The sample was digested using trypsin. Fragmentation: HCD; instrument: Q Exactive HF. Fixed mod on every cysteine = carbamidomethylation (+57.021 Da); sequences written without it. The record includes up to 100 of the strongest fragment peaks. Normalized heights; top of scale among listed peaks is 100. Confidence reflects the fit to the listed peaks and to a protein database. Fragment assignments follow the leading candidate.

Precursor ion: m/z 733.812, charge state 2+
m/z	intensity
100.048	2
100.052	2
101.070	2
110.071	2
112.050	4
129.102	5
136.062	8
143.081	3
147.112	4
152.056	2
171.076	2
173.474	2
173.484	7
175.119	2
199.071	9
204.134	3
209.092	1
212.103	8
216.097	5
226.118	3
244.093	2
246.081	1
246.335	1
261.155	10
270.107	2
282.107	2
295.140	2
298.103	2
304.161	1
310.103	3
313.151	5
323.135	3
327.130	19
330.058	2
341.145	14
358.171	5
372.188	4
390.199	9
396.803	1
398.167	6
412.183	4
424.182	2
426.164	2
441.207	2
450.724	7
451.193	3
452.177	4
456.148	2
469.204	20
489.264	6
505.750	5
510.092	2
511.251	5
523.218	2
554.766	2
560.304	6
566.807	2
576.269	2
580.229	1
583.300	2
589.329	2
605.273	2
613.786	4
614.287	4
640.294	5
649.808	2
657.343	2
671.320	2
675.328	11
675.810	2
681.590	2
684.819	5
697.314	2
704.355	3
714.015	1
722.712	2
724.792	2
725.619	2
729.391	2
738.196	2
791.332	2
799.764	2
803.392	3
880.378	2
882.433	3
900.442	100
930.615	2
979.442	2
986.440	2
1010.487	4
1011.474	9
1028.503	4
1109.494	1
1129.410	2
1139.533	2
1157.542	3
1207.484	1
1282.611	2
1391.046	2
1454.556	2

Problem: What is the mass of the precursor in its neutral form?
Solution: It comes to 1465.609 Da, via (m/z − 1.00728) × 2.

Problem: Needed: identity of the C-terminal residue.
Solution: K (lysine).

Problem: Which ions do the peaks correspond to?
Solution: 147.112 -> y1 +K; 204.134 -> y2 +G; 261.155 -> y3 +G; 390.199 -> y4 +E; 489.264 -> y5 +V; 560.304 -> y6 +A; 675.328 -> y7 +D; 803.392 -> y8 +Q; 900.442 -> y9 +P; 450.724 -> y9 2+; 1028.503 -> y10 +Q; 1157.542 -> y11 +E; 143.081 -> b2 +AA; 129.102 -> y1-H2O; 372.188 -> y4-H2O; 882.433 -> y9-H2O; 1010.487 -> y10-H2O; 1011.474 -> y10-NH3; 505.750 -> y10-H2O 2+; 1139.533 -> y11-H2O; 613.786 -> y12-H3PO4 2+; 212.103 -> b3-H3PO4; 341.145 -> b4-H3PO4; 469.204 -> b5-H3PO4; 880.378 -> b9-H3PO4; 979.442 -> b10-H3PO4; 684.819 -> prec-H3PO4 2+; 216.097 -> int(QD-CO); 226.118 -> int(QP); 244.093 -> int(QD); 412.183 -> int(PQDA); 511.251 -> int(PQDAV); 640.294 -> int(PQDAVE); 101.070 -> immonium Q; 614.287 -> y12-H3PO4 2+ iso1

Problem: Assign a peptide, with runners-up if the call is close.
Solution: AAS[+79.9663]EQPQDAVEGGK
Confidence in the match: very strong, 99%

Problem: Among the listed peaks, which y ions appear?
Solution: y1, y2, y3, y4, y5, y6, y7, y8, y9, y10 and y11.

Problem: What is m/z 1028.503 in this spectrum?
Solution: m/z: 1028.503 | Ion: y10 | Description: the last 10 residues (QPQDAVEGGK), charge 1+

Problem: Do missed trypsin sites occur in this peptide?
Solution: The peptide contains none.

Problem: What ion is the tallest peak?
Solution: The peak at m/z 900.442 is the ion y9, which here means the last 9 residues (PQDAVEGGK), charge 1+.